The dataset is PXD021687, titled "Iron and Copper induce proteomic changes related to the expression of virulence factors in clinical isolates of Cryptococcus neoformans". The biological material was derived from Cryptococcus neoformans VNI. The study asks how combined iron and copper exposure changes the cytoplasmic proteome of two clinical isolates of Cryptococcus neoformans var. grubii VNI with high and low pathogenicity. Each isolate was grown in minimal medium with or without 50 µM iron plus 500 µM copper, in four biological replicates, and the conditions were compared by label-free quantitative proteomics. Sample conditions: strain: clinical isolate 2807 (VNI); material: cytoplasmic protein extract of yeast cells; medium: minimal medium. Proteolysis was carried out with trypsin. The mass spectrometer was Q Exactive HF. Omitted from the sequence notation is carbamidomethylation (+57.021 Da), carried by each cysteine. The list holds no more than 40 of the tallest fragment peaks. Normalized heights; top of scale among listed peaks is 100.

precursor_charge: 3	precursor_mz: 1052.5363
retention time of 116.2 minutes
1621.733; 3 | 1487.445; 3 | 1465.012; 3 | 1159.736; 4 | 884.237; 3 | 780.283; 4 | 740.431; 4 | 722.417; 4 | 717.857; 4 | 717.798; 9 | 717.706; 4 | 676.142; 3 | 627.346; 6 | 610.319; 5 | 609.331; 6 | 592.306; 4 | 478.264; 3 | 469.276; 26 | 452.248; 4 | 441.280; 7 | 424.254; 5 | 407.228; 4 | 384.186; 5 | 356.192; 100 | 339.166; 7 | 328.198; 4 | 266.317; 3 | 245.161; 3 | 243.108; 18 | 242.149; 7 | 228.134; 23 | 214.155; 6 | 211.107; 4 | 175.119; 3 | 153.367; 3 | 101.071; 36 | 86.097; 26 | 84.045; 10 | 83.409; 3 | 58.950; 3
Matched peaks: 84.045 Imm-E-H2O; 86.097 Imm-L/I; 101.071 Imm-Q; 175.119 y1; 211.107 b2-NH3; 214.155 QI-CO internal; 228.134 b2; 242.149 QI internal; 243.108 NQ internal; 328.198 a3; 339.166 b3-NH3; 356.192 b3; 441.280 a4; 452.248 b4-NH3; 469.276 b4; 609.331 b6-H2O; 610.319 b6-NH3; 627.346 b6; 722.417 b7-H2O; 740.431 b7
Likeliest peptide: INQIGTISESIQAVQLAQSNGWGIM[Oxidation]TSHR - 60%